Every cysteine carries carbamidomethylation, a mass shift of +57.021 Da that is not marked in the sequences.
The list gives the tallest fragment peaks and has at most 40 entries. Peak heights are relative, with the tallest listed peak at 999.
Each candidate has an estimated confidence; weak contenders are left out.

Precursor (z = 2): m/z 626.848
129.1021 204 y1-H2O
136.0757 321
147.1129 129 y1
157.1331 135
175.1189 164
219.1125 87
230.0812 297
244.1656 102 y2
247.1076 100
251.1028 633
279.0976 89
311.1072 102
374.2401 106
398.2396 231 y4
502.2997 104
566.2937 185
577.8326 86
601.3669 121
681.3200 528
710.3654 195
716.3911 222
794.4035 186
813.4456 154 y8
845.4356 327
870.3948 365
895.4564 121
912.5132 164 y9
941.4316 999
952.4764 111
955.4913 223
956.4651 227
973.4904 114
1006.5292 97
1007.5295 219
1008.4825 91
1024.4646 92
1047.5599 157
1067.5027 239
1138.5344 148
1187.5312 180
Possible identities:
1) GPSVVTSNIPGPK (90%)
Chemical formula: C55H93N15O18; Calculated mass: 1251.6823 Da; Intensity explained: 12%; Bond coverage: 5 of 12; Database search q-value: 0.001; Source protein: (S)-3-amino-2-methylpropionate transaminase (g.22801, A0A1B6GQH7); Residues: 40-52; Precursor neutral mass: 1251.681 Da; Order taken from the database: G1-V4, T6-I9, P10-G11
Looks chimeric with: DYQEDVQNLK, 2+, precursor 626.30. Ions: b2 279.0976, y3 374.2401, y4 502.2997, y5 601.3669, y6 716.3911, y7 845.4356, y8 973.4904

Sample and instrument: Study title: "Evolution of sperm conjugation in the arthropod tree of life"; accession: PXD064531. Conditions of this sample: organism: Cuerna striata; material: spermatostyles (pooled from several males); extract: SDS-PAGE gel slice, in-gel tryptic digest; fraction: gel slice 2. Digestion: trypsin. Instrument | Orbitrap Fusion Lumos.